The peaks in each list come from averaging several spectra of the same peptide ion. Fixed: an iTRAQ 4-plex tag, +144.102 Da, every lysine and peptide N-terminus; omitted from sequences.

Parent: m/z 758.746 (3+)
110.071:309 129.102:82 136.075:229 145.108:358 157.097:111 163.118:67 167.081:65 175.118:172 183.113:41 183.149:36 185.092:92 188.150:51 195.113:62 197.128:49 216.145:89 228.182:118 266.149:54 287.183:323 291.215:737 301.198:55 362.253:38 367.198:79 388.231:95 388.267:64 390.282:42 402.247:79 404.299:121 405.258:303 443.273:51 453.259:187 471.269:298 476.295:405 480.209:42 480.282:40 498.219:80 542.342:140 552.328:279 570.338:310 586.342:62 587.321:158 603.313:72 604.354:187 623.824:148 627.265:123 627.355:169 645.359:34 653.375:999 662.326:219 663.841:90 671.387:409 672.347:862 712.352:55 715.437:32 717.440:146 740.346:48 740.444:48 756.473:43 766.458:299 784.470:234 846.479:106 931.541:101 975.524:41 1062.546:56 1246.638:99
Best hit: AAPSVTLFPPSSEELQANK
ID confidence: near certain
Monoisotopic mass: 2273.2147 Da
Explained intensity: 78%
Cleavages seen: 16 of 18
Ions assigned:
145.108  whole tag
157.097  int. PS-CO
167.081  int. PS-H2O
185.092  int. PS
188.150  a1
195.113  int. PP
216.145  b1
287.183  b2
291.215  y1
388.231  y2-NH3
405.258  y2
443.273  a4
453.259  b4-H2O
471.269  b4
476.295  y3
498.219  int. PPSSE
542.342  a5
552.328  b5-H2O
570.338  b5
586.342  y4-H2O
587.321  y4-NH3
604.354  y4
623.824  y10++
627.265  int. PPSSEE
645.359  int. PSVTLF
653.375  b6-H2O
663.841  y11-NH3++
671.387  b6
672.347  y11++
717.440  y5
756.473  a7
766.458  b7-H2O
784.470  b7
846.479  y6
931.541  b8
975.524  y7
1062.546  y8
1246.638  y10

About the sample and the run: Sample origin: Plasmodium falciparum. MS2 fragmentation method: HCD.